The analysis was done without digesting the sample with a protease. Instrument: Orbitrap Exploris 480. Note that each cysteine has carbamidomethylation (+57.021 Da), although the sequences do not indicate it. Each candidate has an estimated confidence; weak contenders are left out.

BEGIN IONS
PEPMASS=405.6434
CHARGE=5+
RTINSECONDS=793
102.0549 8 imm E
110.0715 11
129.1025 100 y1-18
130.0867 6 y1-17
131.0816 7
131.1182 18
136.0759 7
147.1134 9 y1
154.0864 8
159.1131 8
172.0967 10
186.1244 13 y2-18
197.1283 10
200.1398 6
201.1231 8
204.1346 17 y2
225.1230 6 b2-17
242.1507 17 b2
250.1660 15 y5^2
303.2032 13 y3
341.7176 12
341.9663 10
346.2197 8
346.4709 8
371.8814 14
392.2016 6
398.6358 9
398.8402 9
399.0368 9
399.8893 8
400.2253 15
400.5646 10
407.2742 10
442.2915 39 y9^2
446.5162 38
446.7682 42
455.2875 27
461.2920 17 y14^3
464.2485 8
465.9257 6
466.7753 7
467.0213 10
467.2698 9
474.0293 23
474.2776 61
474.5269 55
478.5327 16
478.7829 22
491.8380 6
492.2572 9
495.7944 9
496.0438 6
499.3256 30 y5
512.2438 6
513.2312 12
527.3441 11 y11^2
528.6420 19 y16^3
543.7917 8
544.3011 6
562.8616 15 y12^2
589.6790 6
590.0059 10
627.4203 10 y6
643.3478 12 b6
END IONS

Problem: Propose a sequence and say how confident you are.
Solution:
1. LQAKSDEKAAVAGKKPVVGK, 99%